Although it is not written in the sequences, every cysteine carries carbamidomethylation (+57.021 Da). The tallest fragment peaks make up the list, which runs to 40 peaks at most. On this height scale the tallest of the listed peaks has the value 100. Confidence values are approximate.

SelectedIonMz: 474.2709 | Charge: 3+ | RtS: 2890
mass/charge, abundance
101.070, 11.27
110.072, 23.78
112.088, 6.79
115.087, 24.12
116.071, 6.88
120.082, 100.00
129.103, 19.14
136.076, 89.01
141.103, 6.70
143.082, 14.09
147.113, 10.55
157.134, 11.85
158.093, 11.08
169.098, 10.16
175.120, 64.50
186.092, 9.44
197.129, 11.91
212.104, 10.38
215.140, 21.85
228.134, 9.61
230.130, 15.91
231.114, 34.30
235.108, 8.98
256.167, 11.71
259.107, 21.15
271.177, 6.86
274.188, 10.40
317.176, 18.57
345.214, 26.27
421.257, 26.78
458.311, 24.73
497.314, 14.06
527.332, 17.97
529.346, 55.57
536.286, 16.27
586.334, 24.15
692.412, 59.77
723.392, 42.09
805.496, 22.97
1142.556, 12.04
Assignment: ELIASAIHNLSPR
Confidence in the match: 90%
Calculated mass: 1419.7834 Da; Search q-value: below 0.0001; Protein match: Transcriptional regulator (HMPREF9195_01957, A0AA87NPB9); Protein positions: 178-190; Stretches of unproven order: E1-I7, N9-P12
Peak labels: 110.072 (immonium H) | 112.088 (immonium R-NH3) | 158.093 (y1-NH3) | 175.120 (y1) | 215.140 (a2) | 228.134 (y4-NH3++) | 586.334 (y5) | 723.392 (y6)
Probable second peptide in the scan: AALYAGLIR (2+), giving 143.082 (b2) | 256.167 (b3) | 458.311 (y4) | 529.346 (y5) | 692.412 (y6) | 805.496 (y7)

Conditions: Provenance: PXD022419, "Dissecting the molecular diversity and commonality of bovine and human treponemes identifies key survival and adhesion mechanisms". Recorded for this sample: material: cell pellet. Digestion of the proteins employed trypsin. Spectra were acquired on Q Exactive.